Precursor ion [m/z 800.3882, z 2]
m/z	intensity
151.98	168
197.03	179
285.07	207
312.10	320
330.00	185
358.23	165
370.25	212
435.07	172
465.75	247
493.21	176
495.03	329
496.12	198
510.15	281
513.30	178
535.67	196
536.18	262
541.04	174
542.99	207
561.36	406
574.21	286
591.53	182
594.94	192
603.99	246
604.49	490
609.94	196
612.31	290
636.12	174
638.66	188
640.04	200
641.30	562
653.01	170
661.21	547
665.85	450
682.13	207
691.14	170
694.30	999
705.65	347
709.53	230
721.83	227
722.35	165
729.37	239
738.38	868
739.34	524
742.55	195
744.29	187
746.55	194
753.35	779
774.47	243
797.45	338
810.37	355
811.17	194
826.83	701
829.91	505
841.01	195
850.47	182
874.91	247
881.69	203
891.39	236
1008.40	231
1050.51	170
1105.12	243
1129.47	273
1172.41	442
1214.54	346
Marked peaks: 358.23 = y3 +NPK | 641.30 = y6 +PVS | 738.38 = y7 +P | 542.99 = y10^2+ +EGC(cam) | 636.12 = y12^2+ +VS | 330.00 = b3 +ESI | 312.10 = b3-H2O | 739.34 = y7 isotope
ID: ESIVSEGC(cam)PPVSNPK
Estimated confidence: 0.90
PTMs: carbamidomethylation on C8 | Precursor error: +0.5 ppm | Matched intensity: 16% | Cleavages seen: 5 of 14 | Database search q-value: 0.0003 | From protein: Uncharacterized protein (Tery_3259, Q10ZF2) | Residues: 95-109 | Neutral mass: 1598.762 Da

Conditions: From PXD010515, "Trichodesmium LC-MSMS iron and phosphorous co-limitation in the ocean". Organism of origin: Trichodesmium erythraeum IMS101. Sample details: strain: IMS101. Digestion protease: trypsin. The experiment used Orbitrap Fusion as its mass spectrometer. Fragments were measured at unit resolution, so match them within 0.5 m/z.